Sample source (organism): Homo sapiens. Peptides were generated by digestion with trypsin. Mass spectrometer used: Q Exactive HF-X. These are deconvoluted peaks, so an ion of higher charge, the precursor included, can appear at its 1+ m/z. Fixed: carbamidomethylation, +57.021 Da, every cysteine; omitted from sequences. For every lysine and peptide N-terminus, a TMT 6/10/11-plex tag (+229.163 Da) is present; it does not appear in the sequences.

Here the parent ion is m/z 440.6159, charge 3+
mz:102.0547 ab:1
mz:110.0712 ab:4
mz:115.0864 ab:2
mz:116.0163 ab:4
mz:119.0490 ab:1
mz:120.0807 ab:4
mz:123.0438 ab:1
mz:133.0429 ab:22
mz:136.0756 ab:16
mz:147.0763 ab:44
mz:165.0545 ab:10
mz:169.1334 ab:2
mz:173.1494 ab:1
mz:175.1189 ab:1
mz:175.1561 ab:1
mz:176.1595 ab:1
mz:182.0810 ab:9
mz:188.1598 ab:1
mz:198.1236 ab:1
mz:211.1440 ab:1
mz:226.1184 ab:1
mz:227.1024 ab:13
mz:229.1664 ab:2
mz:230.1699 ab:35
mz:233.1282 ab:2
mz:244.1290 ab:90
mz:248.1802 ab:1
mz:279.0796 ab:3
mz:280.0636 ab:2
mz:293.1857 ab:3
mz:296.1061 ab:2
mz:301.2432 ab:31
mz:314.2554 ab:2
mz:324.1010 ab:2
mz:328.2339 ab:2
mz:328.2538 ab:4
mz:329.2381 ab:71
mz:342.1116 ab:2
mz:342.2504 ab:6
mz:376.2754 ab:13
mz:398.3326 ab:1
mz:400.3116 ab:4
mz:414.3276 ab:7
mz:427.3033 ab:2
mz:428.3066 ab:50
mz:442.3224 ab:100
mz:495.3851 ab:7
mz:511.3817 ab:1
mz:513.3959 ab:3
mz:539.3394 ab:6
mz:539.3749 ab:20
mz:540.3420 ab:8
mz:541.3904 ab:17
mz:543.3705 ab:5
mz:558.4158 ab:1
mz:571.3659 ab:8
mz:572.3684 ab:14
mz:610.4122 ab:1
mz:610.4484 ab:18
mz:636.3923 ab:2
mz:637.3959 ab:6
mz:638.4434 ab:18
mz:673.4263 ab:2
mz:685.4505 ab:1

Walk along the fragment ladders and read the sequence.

The precursor m/z of 440.6159 at charge 3+ translates to a neutral mass of 1318.826 Da.

Reading the y ions from the C-terminus, with water plus a proton (19.018) as the start:
y1 376.2754: +357.2576 = K(+229.16)
y2 539.3394: +163.0640 = Y
y3 636.3923: +97.0529 = P
What remains between the final y ion and the whole peptide (MH+)? 683.44 = a stretch that the mass alone does not identify

The b-ion series, read from the N-terminus, with a start of 1.007 (one proton):
b1 329.2381: +328.2308 = V with the terminal +229.16
b2 442.3224: +113.0843 = L/I
b3 571.3659: +129.0435 = E

Joining the ladders at b 571.3659 and y 636.3923: 113.08 = L/I

Calculated mass 1318.827 Da; matched peptide VLEIPYK. Note that the steps do not separate L from I.

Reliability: 95%
Peak identities: 102.0547 = immonium E, 136.0756 = immonium Y, 230.1699 = intact tag, 301.2432 = a1, 329.2381 = b1, 376.2754 = y1, 414.3276 = a2, 442.3224 = b2, 539.3394 = y2, 543.3705 = a3, 571.3659 = b3, 636.3923 = y3